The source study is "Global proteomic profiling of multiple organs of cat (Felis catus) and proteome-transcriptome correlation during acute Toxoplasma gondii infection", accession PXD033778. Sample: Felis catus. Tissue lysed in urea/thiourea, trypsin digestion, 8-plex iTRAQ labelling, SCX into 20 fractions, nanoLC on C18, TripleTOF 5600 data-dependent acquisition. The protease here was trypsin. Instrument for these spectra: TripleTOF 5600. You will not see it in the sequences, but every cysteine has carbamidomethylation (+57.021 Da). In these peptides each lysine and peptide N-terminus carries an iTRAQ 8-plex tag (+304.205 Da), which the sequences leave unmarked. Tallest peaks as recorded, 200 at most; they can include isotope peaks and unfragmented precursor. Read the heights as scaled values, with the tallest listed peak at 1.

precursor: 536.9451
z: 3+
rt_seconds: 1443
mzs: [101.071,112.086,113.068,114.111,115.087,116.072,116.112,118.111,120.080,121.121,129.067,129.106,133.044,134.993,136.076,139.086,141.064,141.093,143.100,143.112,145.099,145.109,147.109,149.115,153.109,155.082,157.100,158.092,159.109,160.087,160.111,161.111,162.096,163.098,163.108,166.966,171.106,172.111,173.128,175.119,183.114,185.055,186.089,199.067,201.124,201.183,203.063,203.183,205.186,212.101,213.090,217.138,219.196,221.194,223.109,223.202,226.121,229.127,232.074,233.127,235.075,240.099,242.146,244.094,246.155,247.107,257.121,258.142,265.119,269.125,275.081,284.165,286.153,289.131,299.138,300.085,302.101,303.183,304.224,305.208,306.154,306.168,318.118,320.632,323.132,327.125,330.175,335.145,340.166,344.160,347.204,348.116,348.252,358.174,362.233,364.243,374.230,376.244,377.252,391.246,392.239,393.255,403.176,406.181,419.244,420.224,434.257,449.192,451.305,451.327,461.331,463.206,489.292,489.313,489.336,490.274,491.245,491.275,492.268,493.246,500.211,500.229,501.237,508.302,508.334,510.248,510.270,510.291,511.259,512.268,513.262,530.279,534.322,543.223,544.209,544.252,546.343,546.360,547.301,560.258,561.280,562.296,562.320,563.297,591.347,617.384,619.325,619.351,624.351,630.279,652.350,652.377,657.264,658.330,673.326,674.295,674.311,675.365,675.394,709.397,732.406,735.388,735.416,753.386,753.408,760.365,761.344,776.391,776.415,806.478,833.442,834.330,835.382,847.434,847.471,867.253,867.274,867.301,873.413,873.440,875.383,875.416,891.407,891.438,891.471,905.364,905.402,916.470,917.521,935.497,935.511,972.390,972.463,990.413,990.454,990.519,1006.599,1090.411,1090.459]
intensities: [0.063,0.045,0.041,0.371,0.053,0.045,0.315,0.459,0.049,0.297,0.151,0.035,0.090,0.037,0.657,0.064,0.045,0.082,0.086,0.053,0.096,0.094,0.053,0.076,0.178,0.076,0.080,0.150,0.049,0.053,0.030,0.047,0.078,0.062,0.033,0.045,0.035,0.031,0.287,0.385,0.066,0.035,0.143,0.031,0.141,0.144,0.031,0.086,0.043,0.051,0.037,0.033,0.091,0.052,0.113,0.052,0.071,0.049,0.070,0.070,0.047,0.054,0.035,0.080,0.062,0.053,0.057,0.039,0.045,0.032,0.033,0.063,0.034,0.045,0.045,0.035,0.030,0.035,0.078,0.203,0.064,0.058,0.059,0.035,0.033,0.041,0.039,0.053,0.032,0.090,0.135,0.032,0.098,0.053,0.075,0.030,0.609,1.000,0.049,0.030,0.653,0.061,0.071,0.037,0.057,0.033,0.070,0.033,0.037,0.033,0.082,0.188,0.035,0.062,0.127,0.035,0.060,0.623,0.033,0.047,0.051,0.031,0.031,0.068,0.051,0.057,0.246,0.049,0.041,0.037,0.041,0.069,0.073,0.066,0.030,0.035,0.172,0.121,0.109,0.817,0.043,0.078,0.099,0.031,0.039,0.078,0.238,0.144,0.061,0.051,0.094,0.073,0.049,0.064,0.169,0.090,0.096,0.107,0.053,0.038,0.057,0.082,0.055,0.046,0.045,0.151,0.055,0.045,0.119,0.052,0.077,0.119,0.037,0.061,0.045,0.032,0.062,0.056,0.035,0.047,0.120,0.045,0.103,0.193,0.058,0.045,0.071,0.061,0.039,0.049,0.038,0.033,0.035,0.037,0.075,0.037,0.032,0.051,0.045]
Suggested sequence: ADQVDTQQLMR
Confidence: secure
Modified residues: only the fixed ones
Chemical formula: C59[13C]7H113N20[15N]O23S
Calculated monoisotopic mass: 1607.8244 Da
Mass error: -6.8 ppm
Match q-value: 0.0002
Protein: EH domain containing 4 (EHD4, A0ABI7XMM9)
Residues: 253-263
Observed mass: 1607.813 Da
Ion assignments:
| m/z | ion |
|---|---|
| 101.071 | imm Q |
| 112.086 | imm R-NH3 |
| 114.111 | reporter ion |
| 116.112 | reporter ion |
| 118.111 | reporter ion |
| 121.121 | reporter ion |
| 158.092 | y1-NH3 |
| 175.119 | y1 |
| 289.131 | y2-NH3 |
| 306.154 | y2 |
| 348.252 | a1 |
| 358.174 | int TQQ |
| 376.244 | b1 |
| 419.244 | y3 |
| 491.275 | b2 |
| 530.279 | y4-NH3 |
| 547.301 | y4 |
| 591.347 | a3 |
| 619.325 | b3 |
| 658.330 | y5-NH3 |
| 675.365 | y5 |
| 776.415 | y6 |
| 833.442 | b5 |
| 873.413 | y7-H2O |
| 891.438 | y7 |
| 916.470 | b6-H2O |
| 990.519 | y8 |